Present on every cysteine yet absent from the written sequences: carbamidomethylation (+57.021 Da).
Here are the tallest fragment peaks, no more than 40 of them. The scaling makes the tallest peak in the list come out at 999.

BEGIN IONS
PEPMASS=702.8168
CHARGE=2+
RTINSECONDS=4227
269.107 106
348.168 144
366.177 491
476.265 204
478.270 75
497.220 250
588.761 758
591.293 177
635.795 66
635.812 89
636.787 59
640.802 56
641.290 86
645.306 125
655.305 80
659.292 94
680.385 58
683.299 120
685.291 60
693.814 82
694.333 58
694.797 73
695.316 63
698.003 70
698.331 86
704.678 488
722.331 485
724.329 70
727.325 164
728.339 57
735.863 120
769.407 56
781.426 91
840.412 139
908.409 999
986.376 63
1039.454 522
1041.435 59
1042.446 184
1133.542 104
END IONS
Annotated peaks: {"y4": 476.265, "y5 +D": 591.293, "y6 +M": 722.331, "y7 +W": 908.409, "y8 +M": 1039.454, "y9(2+) +H": 588.761, "y10(2+) +L": 645.306, "b3 +DLH": 366.177, "b4 +M": 497.220, "b5 +W": 683.299, "y10-NH3(2+)": 636.787, "b3-H2O": 348.168, "a5": 655.305, "precursor-H2O(2+)": 693.814, "HM internal": 269.107}
Best candidate: DLHMWMDGMIR (99%)
PTMs: none; Mass error: +3.0 ppm; Matched intensity: 65%; Cleavages seen: 7 of 10; Residues whose order the peaks leave open: G8-R11

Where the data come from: Species: Adineta vaga. Sample details: material: whole animal soluble protein extract. Enzymatic digestion was performed using trypsin. Recorded on timsTOF Pro.